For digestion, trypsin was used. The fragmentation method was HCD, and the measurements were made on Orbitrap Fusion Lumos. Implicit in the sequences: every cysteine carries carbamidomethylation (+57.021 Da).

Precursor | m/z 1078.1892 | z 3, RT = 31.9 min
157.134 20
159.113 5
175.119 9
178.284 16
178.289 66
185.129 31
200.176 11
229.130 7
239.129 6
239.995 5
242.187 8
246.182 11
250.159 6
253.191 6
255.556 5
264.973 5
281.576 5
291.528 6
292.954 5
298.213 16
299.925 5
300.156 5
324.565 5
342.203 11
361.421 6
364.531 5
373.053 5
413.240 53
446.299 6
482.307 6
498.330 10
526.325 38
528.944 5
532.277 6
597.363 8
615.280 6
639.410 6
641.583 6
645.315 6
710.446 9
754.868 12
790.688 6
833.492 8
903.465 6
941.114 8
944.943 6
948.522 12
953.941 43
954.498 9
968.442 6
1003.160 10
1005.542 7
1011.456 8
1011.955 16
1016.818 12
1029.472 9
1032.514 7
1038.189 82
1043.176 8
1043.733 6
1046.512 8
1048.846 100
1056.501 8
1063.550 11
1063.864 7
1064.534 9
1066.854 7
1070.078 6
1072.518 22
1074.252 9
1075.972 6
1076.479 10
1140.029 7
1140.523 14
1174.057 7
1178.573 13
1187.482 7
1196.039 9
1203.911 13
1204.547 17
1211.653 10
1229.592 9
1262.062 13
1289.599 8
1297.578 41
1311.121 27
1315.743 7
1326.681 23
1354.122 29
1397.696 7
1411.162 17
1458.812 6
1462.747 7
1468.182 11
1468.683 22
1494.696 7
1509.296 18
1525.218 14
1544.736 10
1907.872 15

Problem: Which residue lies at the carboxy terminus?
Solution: Lysine, i.e. K.

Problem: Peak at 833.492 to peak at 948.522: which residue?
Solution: Measured gap 115.030 versus residue mass 115.027: a match to aspartate (D).

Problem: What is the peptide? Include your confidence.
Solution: ALLDILADEKEN(deam)GPEDTTQDDDMKQSIVK, 0.99

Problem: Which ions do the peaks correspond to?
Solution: y2 = 246.182, y4 = 446.299, y7 = 833.492, y8 = 948.522, y9 = 1063.550, y9(2+) = 532.277, y10 = 1178.573, y13(2+) = 754.868, y17(2+) = 953.941, y18(2+) = 1011.456, y19(2+) = 1075.972, y20(2+) = 1140.029, y21(2+) = 1204.547, y22(2+) = 1262.062, y23(2+) = 1297.578, y24(2+) = 1354.122, y26(2+) = 1468.182, y27(3+) = 1016.818, b2 = 185.129, b3 = 298.213, b4 = 413.240, b5 = 526.325, b6 = 639.410, b7 = 710.446, b11 = 1211.653, b12 = 1326.681, y9-17 = 1046.512, y11-17 = 1289.599, y17-18(2+) = 944.943, y21-17(2+) = 1196.039, b14-18 = 1462.747, a2 = 157.134, a5 = 498.330, p-17(3+) = 1072.518, internal-LAD = 300.156, internal-LLD = 342.203, y18(2+)+i = 1011.955, y19(2+)+i = 1076.479, y20(2+)+i = 1140.523, y26(2+)+i = 1468.683